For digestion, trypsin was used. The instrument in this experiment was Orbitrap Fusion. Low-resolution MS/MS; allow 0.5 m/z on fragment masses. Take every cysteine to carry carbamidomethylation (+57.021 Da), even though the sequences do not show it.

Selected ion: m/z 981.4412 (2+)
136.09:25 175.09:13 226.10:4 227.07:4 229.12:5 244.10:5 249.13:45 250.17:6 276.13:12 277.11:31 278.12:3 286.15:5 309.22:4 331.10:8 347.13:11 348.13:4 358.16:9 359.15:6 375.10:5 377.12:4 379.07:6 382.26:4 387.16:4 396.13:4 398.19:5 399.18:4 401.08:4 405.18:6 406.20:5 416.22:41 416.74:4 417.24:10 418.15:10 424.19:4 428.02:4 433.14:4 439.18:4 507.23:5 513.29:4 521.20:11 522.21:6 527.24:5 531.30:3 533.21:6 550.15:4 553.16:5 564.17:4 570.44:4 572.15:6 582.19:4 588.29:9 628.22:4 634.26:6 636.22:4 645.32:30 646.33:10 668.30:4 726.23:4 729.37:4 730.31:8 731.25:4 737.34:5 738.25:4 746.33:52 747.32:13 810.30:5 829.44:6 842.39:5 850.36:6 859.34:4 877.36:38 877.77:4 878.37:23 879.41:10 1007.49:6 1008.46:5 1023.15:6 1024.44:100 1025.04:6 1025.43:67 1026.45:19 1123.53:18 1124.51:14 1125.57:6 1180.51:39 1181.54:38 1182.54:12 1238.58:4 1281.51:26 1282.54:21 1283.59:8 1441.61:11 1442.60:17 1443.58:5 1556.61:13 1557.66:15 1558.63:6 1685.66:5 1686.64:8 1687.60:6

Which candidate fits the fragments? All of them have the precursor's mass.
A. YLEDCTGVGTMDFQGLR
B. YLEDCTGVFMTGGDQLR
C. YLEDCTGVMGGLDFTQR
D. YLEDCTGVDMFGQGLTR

B
For the b and y ions, the match counts are 11 for A, 18 for B, 12 for C and 13 for D.

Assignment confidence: firm, 99%
Annotation: 175.09 y1; 416.22 y3; 531.30 y4; 588.29 y5; 645.32 y6; 746.33 y7; 877.36 y8; 439.18 y8²⁺; 1024.44 y9; 1123.53 y10; 1180.51 y11; 1281.51 y12; 1441.61 y13; 1556.61 y14; 1685.66 y15; 277.11 b2; 406.20 b3; 521.20 b4; 398.19 y3-H2O; 628.22 y6-NH3; 729.37 y7-NH3; 859.34 y8-H2O; 1007.49 y9-NH3; 249.13 a2; 646.33 y6 13C; 747.32 y7 13C; 1008.46 y9-NH3 13C; 1124.51 y10 13C; 1282.54 y12 13C; 1557.66 y14 13C